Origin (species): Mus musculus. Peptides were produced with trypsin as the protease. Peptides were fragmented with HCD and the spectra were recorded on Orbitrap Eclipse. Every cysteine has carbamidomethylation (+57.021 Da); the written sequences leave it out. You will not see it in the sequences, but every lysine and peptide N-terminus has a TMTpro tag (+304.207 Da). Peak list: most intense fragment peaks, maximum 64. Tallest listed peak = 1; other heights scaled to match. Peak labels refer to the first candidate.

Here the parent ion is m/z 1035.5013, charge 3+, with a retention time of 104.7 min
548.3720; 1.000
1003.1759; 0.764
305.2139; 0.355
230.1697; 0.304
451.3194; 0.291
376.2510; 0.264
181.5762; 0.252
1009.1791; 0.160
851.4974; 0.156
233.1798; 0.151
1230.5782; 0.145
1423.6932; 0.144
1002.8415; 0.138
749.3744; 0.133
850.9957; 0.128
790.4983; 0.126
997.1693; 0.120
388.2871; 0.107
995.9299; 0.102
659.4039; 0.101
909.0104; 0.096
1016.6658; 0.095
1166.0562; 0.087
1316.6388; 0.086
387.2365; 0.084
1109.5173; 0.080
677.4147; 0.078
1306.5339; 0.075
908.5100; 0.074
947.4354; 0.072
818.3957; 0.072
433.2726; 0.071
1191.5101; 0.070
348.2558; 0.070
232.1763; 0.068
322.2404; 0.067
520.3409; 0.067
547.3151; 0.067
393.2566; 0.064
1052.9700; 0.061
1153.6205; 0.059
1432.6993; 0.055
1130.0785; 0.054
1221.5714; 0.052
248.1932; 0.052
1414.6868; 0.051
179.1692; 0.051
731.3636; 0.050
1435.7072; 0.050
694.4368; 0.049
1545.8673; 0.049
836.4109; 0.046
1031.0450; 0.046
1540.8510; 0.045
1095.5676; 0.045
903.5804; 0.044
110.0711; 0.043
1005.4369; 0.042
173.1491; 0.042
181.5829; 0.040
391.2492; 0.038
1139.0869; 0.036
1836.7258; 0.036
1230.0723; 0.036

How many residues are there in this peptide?
Length: 22 residues.

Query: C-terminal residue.
Lysine, written K.

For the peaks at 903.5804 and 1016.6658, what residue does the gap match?
The gap comes to 113.0854. The residue that fits is leucine or isoleucine (L/I), residue mass 113.0841.

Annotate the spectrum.
| m/z | ion |
|---|---|
| 451.3194 | y1 |
| 548.3720 | y2 |
| 677.4147 | y3 |
| 790.4983 | y4 |
| 903.5804 | y5 |
| 1016.6658 | y6 |
| 850.9957 | y12++ |
| 908.5100 | y13++ |
| 376.2510 | b1 |
| 433.2726 | b2 |
| 547.3151 | b3 |
| 749.3744 | b5 |
| 659.4039 | y3-H2O |
| 387.2365 | y4-NH3++ |
| 731.3636 | b5-H2O |
| 818.3957 | b6-H3PO4 |
| 947.4354 | b7-H3PO4 |
| 1191.5101 | b9-H3PO4 |
| 1306.5339 | b10-H3PO4 |
| 995.9299 | b16-H3PO4++ |
| 1230.0723 | b20-H3PO4++ |
| 348.2558 | a1 |
| 1002.8415 | parent-H3PO4+++ |
| 305.2139 | intact tag |
| 851.4974 | y12++ M+1 |
| 909.0104 | y13++ M+1 |

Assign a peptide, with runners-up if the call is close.
AGNSDS(ph)EEDDANERVDLILEPK
Chance of being right: 95%
Other possibilities: none close